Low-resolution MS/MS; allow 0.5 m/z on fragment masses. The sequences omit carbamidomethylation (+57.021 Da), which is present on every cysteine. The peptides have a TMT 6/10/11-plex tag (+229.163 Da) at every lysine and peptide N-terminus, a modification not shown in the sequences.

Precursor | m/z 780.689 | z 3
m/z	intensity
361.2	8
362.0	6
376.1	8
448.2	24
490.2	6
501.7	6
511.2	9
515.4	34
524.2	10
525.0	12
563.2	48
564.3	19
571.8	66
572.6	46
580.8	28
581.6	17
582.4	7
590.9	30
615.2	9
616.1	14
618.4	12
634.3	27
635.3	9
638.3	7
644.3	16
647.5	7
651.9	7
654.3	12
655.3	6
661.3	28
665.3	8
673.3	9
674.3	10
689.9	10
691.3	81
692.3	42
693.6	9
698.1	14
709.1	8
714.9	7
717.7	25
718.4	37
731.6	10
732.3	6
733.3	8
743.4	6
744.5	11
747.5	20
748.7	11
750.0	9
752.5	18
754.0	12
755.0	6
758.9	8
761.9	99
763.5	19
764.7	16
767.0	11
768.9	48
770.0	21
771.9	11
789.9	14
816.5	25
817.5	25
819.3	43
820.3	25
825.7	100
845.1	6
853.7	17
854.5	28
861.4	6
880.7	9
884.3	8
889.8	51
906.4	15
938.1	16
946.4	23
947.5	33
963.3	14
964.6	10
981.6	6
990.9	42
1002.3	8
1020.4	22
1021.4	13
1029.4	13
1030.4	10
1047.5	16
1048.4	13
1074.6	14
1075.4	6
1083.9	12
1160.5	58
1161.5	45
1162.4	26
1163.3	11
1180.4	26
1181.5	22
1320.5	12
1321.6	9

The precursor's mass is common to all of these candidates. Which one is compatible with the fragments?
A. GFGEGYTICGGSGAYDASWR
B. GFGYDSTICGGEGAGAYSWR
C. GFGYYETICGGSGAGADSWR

Option: C; peptide: GFGYYETICGGSGAGADSWR. The counts of b and y ions that match are 5 for A, 5 for B and 21 for C.

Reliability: 0.99
Assignments:
- 825.7: b14^2
- 691.3: y6
- 1160.5: b8
- 889.8: b16^2
- 563.2: y4
- 1161.5: b8 M+1
- 819.3: y8
- 692.3: y6 M+1
- 590.9: y12^2
- 634.3: y5
- 1180.4: y12
- 816.5: b14-H2O^2
- 820.3: y8 M+1
- 448.2: y3
- 946.4: b6
- 1181.5: y12 M+1
- 1020.4: y11
- 564.3: y4 M+1
- 1047.5: b7
- 938.1: b17-H2O^2
- 906.4: y9
- 789.9: b13^2
- 698.1: y14^2
- 1074.6: b19-H2O^2
- 963.3: y10
- 1021.4: y11 M+1
- 1048.4: b7 M+1
- 1320.5: b9
- 1083.9: b19^2
- 654.3: b4
- 674.3: y6-NH3
- 511.2: y11^2
- 635.3: y5 M+1
- 673.3: y6-H2O
- 1321.6: b9 M+1
- 361.2: y2
- 638.3: y13-H2O^2
- 647.5: y13^2
- 501.7: y11-H2O^2
- 981.6: b18-H2O^2
- 845.1: b15-H2O^2
- 655.3: b4 M+1